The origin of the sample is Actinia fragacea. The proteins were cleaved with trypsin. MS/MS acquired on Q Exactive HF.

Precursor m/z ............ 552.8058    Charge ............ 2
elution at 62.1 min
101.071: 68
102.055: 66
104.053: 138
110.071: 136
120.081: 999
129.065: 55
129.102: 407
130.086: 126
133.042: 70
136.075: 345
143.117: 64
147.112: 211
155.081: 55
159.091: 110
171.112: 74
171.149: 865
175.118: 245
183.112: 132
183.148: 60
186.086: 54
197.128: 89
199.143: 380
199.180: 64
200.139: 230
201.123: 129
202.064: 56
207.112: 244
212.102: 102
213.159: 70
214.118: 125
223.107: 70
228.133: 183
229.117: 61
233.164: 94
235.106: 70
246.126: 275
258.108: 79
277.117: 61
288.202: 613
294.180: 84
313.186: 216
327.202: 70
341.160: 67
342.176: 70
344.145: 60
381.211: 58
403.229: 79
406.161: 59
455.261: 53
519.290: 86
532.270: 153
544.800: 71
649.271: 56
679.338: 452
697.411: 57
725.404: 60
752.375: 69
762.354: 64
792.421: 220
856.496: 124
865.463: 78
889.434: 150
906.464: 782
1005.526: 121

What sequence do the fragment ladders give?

A precursor at m/z 552.8058 with charge 2+ means a neutral mass of 1103.597 Da.

y ions: C-terminus first, starting mass water plus a proton (19.018):
y1 175.118: +156.100 = R
y2 288.202: +113.084 = L/I
y3 403.229: +115.027 = D
y4 532.270: +129.041 = E
y5 679.338: +147.068 = F
y6 792.421: +113.083 = L/I
y7 906.464: +114.043 = N
y8 1005.526: +99.062 = V
End of the y ladder to MH+: 99.08 = V

Beginning at a proton (1.007), read the b ions from the N-terminus:
b2 199.143: +198.136 = maybe V + V
b3 313.186: +114.043 = N

The matched peptide reads VVNLFEDLR and has a calculated mass of 1103.598 Da. These steps cannot tell L from I.

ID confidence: 0.99
Peak identities: 175.118 y1; 288.202 y2; 403.229 y3; 532.270 y4; 679.338 y5; 792.421 y6; 906.464 y7; 1005.526 y8; 199.143 b2; 313.186 b3; 889.434 y7-NH3; 171.149 a2; 200.139 internal NL-CO; 201.123 internal DL-CO; 214.118 internal VN; 228.133 internal NL; 229.117 internal DL; 277.117 internal FE; 327.202 internal VNL; 102.055 immonium E; 120.081 immonium F